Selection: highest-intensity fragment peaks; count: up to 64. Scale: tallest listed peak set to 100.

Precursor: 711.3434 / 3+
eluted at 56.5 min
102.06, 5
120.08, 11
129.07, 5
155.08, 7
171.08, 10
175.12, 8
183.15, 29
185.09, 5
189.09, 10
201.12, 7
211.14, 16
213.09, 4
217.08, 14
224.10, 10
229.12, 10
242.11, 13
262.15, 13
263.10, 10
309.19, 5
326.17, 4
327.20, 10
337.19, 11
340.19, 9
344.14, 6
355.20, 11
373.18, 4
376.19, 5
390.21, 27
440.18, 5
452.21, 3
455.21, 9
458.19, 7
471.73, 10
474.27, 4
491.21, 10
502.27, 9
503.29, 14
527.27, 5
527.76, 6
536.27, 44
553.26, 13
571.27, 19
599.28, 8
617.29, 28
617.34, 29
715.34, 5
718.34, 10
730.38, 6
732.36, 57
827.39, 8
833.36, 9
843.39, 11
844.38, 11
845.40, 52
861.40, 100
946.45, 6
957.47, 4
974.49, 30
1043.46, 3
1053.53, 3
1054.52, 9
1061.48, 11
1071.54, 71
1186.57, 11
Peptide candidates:
1) TDPGSIFDLDPLEDNIQSR (0.99)
Modified residues: none
Chemical formula: C91H142N24O35
Mass error: +0.7 ppm
Cleavages seen: 15 of 18
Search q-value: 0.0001
Protein's organism: Homo sapiens
Measured neutral mass: 2131.008 Da
Order not shown by the fragments: T1-D2, P3-S5
Explained peaks: 861.40 y7, 1071.54 y9, 732.36 y6, 536.27 y9^2+, 974.49 y8, 183.15 internal PL-CO, 617.34 y5, 617.29 internal PGSIFD, 390.21 y3, 571.27 b6, 211.14 internal PL, 503.29 y4, 217.08 b2, 242.11 internal PGS, 553.26 b6-H2O, 262.15 y2, 844.38 y7-NH3, 1061.48 b10, 355.20 internal PGSI, 843.39 y7-H2O, 1186.57 y10, 120.08 imm(F), 718.34 b7, 229.12 internal DL, 189.09 a2, 224.10 internal PGS-H2O, 491.21 internal FDLD, 263.10 internal FD, 340.19 internal PLE, 455.21 internal DPLE, 833.36 b8, 1054.52 y9-NH3, 502.27 internal PGSIF, 175.12 y1, 201.12 internal SI, 458.19 b5, 155.08 internal PG, 527.76 y9-NH3^2+, 344.14 internal DLD, 946.45 b9, 527.27 y9-H2O^2+, 185.09 internal DP-CO, 376.19 internal IFD, 102.06 imm(E), 440.18 b5-H2O, 715.34 y6-NH3, 213.09 internal DP, 373.18 y3-NH3, 957.47 y8-NH3, 326.17 internal LDP, 1053.53 y9-H2O, 1043.46 b10-H2O

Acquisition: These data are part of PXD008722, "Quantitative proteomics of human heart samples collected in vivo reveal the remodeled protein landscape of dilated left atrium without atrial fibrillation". The sample was taken from Homo sapiens. Recorded for this sample: material: right atrium biopsy; clinical group: mitral valve regurgitation; fraction: 4. The digestion used trypsin. Spectra from Q Exactive, fragmentation method HCD.